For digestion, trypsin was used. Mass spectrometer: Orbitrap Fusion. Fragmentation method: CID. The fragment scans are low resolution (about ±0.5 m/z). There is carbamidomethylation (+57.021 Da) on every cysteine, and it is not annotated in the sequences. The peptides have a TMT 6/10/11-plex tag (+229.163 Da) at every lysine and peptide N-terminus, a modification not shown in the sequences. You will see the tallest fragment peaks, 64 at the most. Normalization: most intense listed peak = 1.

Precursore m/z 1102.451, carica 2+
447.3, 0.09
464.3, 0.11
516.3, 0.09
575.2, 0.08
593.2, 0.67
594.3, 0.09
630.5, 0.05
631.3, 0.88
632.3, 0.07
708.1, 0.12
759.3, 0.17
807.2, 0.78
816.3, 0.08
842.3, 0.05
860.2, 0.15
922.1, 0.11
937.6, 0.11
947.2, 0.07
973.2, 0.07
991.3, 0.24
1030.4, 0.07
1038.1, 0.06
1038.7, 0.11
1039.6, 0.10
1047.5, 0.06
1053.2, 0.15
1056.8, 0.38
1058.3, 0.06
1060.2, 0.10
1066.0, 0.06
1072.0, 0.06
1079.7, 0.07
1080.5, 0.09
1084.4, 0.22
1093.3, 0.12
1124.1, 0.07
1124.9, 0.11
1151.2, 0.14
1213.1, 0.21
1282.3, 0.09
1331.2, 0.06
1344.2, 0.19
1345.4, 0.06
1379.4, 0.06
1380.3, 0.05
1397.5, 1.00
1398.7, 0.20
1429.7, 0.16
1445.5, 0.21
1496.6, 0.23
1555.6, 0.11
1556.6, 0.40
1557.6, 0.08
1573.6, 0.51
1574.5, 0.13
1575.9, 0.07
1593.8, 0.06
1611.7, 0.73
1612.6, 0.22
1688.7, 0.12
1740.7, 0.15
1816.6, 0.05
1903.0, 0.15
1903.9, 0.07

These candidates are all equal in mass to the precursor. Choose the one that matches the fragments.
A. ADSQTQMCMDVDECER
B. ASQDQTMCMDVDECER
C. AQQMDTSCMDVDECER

The answer is B. Count of matched b and y ions: 19 for A, 24 for B and 16 for C.

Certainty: confident, 99%
Ion assignments:
m/z 1397.5: b10
m/z 631.3: b4
m/z 807.2: y6
m/z 1611.7: b12
m/z 593.2: y4
m/z 1573.6: y12
m/z 991.3: b7
m/z 1496.6: b11
m/z 1612.6: b12 M+1
m/z 1445.5: y11
m/z 1213.1: y9
m/z 1344.2: y10
m/z 759.3: b5
m/z 860.2: b6
m/z 1740.7: b13
m/z 1053.2: y8
m/z 1151.2: b8
m/z 1574.5: y12 M+1
m/z 708.1: y5
m/z 1093.3: p-H2O 2+
m/z 1688.7: y13
m/z 464.3: y3
m/z 922.1: y7
m/z 1555.6: y12-H2O
m/z 594.3: y4 M+1
m/z 1282.3: b9
m/z 516.3: b3
m/z 575.2: y4-H2O
m/z 973.2: b7-H2O
m/z 632.3: b4 M+1
m/z 1379.4: b10-H2O
m/z 1593.8: b12-H2O
m/z 1345.4: y10 M+1
m/z 1816.6: y14
m/z 842.3: b6-H2O